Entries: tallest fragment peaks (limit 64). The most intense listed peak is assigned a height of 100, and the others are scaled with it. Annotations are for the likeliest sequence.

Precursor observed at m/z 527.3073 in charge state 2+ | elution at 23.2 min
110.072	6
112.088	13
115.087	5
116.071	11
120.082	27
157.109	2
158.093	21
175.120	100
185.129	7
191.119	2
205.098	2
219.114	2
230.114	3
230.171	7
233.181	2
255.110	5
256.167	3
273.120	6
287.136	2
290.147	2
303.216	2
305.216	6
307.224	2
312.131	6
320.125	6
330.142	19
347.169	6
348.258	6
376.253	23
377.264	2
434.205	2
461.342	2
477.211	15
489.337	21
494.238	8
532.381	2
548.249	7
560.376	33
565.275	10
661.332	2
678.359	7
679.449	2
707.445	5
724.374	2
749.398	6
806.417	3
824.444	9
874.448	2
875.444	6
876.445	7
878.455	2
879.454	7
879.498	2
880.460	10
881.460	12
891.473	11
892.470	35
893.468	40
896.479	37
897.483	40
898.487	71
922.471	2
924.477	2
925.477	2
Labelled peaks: 175.120: y1, 290.147: y2, 347.169: y3, 494.238: y4, 565.275: y5, 678.359: y6, 376.253: b1, 489.337: b2, 560.376: b3, 707.445: b4, 879.498: b6, 157.109: y1-H2O, 158.093: y1-NH3, 273.120: y2-NH3, 330.142: y3-NH3, 477.211: y4-NH3, 548.249: y5-NH3, 661.332: y6-NH3, 348.258: a1, 461.342: a2, 532.381: a3, 679.449: a4, 185.129: int LA, 191.119: int AF-CO, 205.098: int FG, 219.114: int AF, 320.125: int FGD, 112.088: immonium R-NH3, 120.082: immonium F, 305.216: cleaved tag
Proposed sequence: (tmtpro)-ALAFGDR 99%
Elemental formula: C41[13C]7H77N11[15N]2O13
Calculated monoisotopic mass: 1052.5939 Da
Matched intensity: 50%
Cleavages seen: 6 of 6
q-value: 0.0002
Source protein: Malonate--CoA ligase ACSF3, mitochondrial (Acsf3, Q3URE1)
Protein's organism: Mus musculus
Measured neutral mass: 1052.600 Da

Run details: Species: Mus musculus. Recorded for this sample: run type: fraction series; material: liver; fraction: 40. The proteins had been digested by trypsin. The peptide ions were fragmented by HCD; the mass spectrometer was Orbitrap Exploris 480.